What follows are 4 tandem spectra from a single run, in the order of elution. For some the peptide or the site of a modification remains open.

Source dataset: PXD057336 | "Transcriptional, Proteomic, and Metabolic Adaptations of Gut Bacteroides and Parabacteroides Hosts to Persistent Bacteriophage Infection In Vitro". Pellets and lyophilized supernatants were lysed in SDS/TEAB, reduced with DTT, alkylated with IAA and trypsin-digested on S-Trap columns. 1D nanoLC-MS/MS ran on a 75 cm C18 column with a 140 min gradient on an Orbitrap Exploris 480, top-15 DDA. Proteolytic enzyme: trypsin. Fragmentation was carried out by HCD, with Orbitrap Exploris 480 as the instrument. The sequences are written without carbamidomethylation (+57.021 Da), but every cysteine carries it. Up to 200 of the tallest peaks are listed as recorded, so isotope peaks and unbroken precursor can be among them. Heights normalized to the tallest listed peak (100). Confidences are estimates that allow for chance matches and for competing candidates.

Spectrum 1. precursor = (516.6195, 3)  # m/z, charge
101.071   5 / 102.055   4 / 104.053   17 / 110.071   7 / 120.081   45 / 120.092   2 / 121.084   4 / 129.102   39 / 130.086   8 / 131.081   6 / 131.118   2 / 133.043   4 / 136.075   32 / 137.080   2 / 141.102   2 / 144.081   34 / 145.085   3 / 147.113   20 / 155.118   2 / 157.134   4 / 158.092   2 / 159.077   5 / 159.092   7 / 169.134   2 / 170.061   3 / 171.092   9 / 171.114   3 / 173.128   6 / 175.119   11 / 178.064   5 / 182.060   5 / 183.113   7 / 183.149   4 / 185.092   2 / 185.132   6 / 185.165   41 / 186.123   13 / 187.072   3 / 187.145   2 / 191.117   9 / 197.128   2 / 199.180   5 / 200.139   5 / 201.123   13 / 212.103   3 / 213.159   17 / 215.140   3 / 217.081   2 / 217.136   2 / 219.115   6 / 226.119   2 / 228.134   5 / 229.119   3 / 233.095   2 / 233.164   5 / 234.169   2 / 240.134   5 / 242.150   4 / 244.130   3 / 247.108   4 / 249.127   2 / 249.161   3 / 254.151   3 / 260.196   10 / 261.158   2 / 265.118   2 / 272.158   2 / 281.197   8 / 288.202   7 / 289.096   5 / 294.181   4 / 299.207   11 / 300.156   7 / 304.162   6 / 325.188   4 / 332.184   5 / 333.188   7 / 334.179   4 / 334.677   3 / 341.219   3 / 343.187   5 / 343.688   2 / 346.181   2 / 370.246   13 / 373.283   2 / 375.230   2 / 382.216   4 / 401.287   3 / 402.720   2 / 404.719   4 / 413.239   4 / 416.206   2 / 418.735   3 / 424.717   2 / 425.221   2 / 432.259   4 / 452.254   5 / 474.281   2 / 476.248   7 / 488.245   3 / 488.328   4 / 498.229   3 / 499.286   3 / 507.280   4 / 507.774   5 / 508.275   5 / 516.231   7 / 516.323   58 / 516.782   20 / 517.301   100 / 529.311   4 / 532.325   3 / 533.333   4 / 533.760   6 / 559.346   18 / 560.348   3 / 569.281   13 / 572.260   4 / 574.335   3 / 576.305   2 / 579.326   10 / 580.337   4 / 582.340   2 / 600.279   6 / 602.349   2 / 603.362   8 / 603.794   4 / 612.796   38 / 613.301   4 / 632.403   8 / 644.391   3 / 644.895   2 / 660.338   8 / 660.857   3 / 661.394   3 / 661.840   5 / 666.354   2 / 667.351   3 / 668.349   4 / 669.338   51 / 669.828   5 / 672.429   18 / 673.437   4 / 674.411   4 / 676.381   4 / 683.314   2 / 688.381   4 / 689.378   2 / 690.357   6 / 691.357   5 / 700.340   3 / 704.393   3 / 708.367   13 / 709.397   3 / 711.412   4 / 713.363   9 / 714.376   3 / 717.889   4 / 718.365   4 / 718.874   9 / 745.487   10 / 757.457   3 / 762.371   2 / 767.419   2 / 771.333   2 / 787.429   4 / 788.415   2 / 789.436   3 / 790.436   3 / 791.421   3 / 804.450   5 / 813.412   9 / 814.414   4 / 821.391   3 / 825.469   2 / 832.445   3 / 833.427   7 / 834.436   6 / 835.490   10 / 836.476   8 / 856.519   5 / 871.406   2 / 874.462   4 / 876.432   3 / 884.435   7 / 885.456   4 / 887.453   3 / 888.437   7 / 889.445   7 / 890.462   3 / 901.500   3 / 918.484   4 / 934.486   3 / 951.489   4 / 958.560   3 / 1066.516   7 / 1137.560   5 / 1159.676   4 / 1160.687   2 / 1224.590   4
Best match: MEKPNIYIGEIIK
Confidence in the match: probable, 95%
Explained peaks: 102.055 [imm. E], 104.053 [imm. M], 129.102 [y1-H2O], 130.086 [y1-NH3], 136.075 [imm. Y], 137.080 [imm. Y M+1], 147.113 [y1], 187.145 [y3 2+], 233.095 [a2], 260.196 [y2], 373.283 [y3], 559.346 [y5], 560.348 [y5 M+1], 580.337 [y10 2+], 600.279 [b5], 644.391 [y11 2+], 644.895 [y11 2+ M+1], 672.429 [y6], 673.437 [y6 M+1], 713.363 [b6], 835.490 [y7], 876.432 [b7], 1159.676 [y10], 1160.687 [y10 M+1]
Looks chimeric with: LVLSADDKEFVGTR, charge 3, m/z 517.28; its peaks: 175.119 [y1], 213.159 [b2], 333.188 [y3], 432.259 [y4], 579.326 [y5], 708.367 [y6], 951.489 [y8], 1066.516 [y9], 1224.590 [y11]

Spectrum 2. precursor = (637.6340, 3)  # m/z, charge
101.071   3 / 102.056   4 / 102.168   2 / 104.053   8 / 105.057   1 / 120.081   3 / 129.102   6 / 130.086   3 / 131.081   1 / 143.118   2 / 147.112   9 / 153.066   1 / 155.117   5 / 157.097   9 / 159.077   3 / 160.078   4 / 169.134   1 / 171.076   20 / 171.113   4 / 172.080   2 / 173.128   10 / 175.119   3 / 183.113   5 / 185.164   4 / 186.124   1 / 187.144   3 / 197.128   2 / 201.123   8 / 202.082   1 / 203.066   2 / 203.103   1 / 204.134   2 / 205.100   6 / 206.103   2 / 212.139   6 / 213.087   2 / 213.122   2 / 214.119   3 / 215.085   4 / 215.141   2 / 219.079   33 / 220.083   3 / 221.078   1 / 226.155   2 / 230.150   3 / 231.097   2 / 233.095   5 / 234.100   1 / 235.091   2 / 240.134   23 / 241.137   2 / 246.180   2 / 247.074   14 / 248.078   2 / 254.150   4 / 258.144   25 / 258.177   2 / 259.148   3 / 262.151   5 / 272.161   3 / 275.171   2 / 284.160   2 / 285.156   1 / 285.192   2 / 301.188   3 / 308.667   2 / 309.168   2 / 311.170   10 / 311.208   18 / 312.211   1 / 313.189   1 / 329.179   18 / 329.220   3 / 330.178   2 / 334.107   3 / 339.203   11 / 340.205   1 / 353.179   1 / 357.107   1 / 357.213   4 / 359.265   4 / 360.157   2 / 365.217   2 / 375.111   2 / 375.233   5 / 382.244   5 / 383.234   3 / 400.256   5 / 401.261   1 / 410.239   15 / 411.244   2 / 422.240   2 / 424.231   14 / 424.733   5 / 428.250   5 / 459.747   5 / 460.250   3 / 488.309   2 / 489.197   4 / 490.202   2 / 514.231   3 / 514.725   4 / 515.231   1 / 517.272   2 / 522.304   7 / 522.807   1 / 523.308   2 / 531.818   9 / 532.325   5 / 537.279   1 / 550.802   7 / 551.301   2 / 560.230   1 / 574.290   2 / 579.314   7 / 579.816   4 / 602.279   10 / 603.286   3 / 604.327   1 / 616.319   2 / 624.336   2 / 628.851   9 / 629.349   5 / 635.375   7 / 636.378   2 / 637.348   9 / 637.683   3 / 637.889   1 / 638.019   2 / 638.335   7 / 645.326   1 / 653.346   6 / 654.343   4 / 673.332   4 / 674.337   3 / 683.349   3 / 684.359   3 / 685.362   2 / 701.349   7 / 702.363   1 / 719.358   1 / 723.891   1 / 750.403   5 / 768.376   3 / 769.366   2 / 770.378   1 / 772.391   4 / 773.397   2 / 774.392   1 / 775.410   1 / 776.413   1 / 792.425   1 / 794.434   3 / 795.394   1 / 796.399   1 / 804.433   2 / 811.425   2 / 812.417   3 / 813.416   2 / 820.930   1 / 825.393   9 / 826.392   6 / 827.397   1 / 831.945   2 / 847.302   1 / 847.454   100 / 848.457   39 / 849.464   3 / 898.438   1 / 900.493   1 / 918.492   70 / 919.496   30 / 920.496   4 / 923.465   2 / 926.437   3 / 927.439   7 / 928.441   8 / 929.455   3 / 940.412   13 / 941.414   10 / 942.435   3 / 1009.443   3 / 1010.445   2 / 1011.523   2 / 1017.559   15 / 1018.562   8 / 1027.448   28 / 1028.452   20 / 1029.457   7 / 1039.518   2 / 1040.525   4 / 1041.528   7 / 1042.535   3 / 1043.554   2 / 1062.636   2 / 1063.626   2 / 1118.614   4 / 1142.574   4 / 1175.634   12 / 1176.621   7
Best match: unidentified
Several fragments fit a peptide of similar m/z: VGTVAPDFELVK, charge 2, m/z 637.85; its peaks: 147.112 [y1], 157.097 [b2], 246.180 [y2], 258.144 [b3], 357.213 [b4], 359.265 [y3], 428.250 [b5], 488.309 [y4], 635.375 [y5], 750.403 [y6], 847.454 [y7], 918.492 [y8], 1017.559 [y9], 1118.614 [y10], 1175.634 [y11]

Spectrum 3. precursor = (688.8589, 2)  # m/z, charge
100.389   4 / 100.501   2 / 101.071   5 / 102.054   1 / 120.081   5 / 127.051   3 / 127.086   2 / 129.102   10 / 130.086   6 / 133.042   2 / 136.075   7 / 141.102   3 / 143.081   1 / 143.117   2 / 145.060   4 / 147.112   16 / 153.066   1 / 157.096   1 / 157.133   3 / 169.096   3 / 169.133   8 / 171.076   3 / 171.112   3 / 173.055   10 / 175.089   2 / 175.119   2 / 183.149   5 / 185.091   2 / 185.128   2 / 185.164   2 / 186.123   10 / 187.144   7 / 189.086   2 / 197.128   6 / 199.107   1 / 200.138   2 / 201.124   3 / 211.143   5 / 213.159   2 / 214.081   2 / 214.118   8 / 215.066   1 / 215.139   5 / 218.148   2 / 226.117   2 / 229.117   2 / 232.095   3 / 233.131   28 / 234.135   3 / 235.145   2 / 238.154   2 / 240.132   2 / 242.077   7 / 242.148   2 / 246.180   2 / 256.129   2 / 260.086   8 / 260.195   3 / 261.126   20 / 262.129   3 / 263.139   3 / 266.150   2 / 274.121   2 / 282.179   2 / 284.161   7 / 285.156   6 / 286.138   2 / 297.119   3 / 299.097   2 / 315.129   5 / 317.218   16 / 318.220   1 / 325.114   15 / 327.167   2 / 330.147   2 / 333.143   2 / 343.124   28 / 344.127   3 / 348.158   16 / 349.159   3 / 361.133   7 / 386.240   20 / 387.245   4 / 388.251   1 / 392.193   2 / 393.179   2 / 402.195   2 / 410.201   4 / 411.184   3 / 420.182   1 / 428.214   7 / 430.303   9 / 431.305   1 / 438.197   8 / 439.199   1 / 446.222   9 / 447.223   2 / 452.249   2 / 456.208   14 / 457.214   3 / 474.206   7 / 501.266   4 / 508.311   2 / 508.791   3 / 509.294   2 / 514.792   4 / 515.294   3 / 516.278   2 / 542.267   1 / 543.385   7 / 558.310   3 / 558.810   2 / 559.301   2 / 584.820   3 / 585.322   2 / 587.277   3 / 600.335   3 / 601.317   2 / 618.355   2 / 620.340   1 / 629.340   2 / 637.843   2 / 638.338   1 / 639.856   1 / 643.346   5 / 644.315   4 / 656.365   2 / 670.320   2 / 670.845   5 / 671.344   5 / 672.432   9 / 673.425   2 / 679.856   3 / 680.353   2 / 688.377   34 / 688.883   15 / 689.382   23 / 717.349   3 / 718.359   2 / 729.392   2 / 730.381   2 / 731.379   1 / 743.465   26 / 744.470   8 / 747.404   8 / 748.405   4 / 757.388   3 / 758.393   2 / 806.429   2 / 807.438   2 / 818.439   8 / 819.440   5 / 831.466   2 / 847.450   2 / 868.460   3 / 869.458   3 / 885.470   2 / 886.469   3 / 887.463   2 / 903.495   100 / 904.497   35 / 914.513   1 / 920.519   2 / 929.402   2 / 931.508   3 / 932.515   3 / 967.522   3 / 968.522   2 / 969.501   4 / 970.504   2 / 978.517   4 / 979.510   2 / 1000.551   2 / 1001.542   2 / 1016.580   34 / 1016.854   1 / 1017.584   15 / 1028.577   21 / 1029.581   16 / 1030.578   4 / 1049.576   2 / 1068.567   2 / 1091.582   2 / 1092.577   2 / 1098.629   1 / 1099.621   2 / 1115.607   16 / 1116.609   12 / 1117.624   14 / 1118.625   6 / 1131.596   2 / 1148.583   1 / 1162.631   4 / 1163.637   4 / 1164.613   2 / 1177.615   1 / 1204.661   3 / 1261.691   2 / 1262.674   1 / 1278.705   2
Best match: no reliable match
Several fragments fit a peptide of similar m/z: M(ox)ISPLAFVDPAAK, charge 2, m/z 688.37; its peaks: 147.112 [y1], 218.148 [y2], 261.126 [b2], 348.158 [b3], 386.240 [y4], 501.266 [y5], 600.335 [y6], 747.404 [y7], 818.439 [y8], 1028.577 [y10], 1115.607 [y11]

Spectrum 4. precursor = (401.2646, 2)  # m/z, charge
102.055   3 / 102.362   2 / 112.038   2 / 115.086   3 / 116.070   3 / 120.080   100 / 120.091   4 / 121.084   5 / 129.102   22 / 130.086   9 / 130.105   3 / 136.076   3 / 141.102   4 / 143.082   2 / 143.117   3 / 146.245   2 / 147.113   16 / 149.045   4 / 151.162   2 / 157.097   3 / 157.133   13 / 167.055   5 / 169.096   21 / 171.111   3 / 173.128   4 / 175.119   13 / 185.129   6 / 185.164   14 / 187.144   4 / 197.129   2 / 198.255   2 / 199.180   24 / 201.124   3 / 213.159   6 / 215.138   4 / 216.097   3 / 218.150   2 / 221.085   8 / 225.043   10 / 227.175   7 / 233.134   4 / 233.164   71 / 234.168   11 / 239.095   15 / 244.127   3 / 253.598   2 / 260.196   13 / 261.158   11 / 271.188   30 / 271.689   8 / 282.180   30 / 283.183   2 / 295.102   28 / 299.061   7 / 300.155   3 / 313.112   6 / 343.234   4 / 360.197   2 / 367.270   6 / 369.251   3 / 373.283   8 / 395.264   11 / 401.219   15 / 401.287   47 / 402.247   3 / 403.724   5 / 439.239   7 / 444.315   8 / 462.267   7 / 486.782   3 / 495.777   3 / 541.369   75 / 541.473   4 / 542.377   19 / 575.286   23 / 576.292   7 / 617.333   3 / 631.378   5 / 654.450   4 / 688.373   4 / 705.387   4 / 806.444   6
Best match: FLPAILK
Confidence in the match: probable, 95%
Explained peaks: 120.080 [imm. F], 121.084 [imm. F M+1], 129.102 [y1-H2O], 130.086 [y1-NH3], 130.105 [y1-H2O M+1], 141.102 [PA-CO internal], 147.113 [y1], 157.133 [AI-CO internal], 169.096 [PA internal], 185.129 [AI internal], 199.180 [IL-CO internal], 227.175 [IL internal], 233.164 [a2], 234.168 [a2 M+1], 260.196 [y2], 261.158 [b2], 271.188 [y5 2+], 271.689 [y5 2+ M+1], 282.180 [LPA internal], 283.183 [LPA internal M+1], 373.283 [y3], 395.264 [LPAI internal], 444.315 [y4], 541.369 [y5], 542.377 [y5 M+1], 654.450 [y6]